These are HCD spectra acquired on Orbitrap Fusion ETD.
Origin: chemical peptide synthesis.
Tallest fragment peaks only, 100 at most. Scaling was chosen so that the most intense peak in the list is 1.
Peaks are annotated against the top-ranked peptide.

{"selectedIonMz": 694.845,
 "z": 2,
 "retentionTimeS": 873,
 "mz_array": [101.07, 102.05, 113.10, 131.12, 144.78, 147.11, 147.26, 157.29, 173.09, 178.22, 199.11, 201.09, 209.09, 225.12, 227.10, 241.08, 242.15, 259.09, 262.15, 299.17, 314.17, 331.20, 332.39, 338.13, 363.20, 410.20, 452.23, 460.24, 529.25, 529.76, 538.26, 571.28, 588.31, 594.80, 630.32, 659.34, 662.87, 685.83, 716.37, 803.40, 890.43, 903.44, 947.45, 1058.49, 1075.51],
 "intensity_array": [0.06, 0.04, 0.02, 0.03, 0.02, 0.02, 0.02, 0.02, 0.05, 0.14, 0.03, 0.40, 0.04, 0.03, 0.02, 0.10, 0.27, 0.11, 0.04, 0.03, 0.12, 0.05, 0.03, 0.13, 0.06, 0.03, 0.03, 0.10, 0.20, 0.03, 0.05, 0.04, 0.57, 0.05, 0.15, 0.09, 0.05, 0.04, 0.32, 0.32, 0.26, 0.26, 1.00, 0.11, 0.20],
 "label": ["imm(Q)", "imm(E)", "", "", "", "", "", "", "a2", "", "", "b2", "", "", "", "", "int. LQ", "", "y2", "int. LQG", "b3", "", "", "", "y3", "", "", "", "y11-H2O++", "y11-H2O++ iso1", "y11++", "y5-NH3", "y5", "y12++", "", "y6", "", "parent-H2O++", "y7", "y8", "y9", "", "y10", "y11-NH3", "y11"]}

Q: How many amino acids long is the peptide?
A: Length: 14 residues.

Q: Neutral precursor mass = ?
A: By the relation M = (m/z − 1.00728) × 2, M is 1387.675 Da.

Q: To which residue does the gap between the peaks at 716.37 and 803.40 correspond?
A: The residue matching the gap of 87.03 is serine (S), residue mass 87.03.

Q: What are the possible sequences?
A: AELQGSSGAPQTSR (prob. 99%)